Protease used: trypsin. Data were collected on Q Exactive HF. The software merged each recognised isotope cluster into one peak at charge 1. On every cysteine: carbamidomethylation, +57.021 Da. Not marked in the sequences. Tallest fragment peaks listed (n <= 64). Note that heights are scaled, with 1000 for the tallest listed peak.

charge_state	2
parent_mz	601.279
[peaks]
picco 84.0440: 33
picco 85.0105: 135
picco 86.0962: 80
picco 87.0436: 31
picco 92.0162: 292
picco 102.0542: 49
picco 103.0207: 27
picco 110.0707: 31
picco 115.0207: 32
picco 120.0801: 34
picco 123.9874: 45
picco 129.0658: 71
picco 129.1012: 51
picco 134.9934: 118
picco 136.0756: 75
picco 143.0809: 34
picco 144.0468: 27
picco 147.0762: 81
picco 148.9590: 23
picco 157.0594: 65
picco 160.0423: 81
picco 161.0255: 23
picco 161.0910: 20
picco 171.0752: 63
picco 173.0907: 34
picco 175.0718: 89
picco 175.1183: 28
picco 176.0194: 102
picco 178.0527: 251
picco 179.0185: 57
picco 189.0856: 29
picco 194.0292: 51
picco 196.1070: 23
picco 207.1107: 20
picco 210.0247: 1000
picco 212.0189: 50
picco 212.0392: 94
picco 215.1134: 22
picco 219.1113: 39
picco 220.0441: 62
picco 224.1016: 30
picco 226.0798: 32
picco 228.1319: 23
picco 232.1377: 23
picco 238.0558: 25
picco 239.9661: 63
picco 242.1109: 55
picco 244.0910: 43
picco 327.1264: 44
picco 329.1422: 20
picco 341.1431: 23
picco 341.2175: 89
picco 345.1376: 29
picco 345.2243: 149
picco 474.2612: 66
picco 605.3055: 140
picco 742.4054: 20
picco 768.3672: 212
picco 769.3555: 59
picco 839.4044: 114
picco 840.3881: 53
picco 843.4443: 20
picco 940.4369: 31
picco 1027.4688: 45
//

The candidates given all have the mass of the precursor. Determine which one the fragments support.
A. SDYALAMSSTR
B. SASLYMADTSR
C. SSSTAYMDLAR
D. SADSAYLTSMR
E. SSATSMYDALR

C, SSSTAYMDLAR.

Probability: 0.99
Explained peaks: [(86.0962, "imm(L/I)"), (136.0756, "imm(Y)"), (147.0762, "a2"), (157.0594, "b2-H2O"), (175.0718, "b2"), (175.1183, "y1"), (244.0910, "b3-H2O"), (345.1376, "b4-H2O"), (474.2612, "y4"), (605.3055, "y5"), (768.3672, "y6"), (839.4044, "y7"), (940.4369, "y8"), (1027.4688, "y9")]